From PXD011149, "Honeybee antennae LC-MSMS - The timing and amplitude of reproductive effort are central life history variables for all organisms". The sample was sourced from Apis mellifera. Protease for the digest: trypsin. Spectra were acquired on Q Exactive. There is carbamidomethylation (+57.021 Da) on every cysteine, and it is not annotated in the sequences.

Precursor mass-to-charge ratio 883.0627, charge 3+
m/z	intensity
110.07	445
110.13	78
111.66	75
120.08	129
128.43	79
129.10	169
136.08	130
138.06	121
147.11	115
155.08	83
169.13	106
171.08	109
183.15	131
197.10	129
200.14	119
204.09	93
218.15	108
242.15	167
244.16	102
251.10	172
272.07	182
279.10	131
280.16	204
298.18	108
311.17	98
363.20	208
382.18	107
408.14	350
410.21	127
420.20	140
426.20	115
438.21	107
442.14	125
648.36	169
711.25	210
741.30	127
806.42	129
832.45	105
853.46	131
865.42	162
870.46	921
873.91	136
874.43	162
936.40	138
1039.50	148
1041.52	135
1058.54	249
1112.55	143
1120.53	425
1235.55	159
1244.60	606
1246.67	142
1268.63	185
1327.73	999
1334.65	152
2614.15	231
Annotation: y3 +STR = 363.20 | y6 +TAI = 648.36 | y8 +SA = 806.42 | y11 +GPC = 1120.53 | y12 +D = 1235.55 | y13 +V = 1334.65 | b2 +[Gln->pyro-Glu]-QC = 272.07 | b4-H2O = 442.14
First choice: [Gln->pyro-Glu]-QCSTPNVDEADIVDGPCSATAISTR - 0.90
PTMs: cyclisation to pyroglutamate on the N-terminus | Elemental formula: C106H171N31O44S2 | Monoisotopic mass: 2646.1538 Da | Precursor mass error: +4.7 ppm | Share of listed intensity explained: 15% | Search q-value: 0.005 | Source protein: Uncharacterized protein LOC726268 (726268, A0A7M7GA19) | Species: Apis mellifera | Measured neutral mass: 2646.166 Da